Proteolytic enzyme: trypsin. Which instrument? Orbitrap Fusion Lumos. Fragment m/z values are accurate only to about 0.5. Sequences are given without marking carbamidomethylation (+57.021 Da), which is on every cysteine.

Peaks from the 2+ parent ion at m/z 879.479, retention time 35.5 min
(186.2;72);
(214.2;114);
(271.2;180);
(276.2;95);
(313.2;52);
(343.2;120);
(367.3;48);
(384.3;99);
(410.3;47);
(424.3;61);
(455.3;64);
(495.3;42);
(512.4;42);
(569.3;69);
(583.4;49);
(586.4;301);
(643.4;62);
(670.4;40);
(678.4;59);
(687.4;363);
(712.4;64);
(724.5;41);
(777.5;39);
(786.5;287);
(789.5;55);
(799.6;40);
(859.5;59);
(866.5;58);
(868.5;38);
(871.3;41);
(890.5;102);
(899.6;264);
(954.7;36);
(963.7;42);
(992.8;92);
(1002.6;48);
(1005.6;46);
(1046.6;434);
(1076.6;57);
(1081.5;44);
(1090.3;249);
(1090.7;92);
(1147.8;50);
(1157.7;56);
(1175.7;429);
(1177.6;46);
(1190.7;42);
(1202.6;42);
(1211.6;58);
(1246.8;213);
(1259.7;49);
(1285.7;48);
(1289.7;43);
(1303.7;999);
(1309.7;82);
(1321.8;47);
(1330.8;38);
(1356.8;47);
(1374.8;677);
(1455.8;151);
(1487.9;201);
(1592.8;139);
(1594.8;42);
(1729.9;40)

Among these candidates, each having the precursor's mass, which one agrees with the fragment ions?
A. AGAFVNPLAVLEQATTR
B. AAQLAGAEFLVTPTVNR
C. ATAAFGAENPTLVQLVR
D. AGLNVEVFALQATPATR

Selected: B, AAQLAGAEFLVTPTVNR. b and y ions matched: 1 for A, 17 for B, 0 for C and 3 for D.

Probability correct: 0.99
Peak labels: y5 = 586.4; y6 = 687.4; y7 = 786.5; y8 = 899.6; y9 = 1046.6; y10 = 1175.7; y11 = 1246.8; y12 = 1303.7; y13 = 1374.8; y14 = 1487.9; b3 = 271.2; b4 = 384.3; b5 = 455.3; b6 = 512.4; b7 = 583.4; b8 = 712.4; b9 = 859.5; y5-NH3 = 569.3; y6-NH3 = 670.4; y10-H2O = 1157.7; y12-H2O = 1285.7; y12-H2O++ = 643.4; y13-H2O = 1356.8; y15-H2O++ = 799.6; b4-NH3 = 367.3; b6-NH3 = 495.3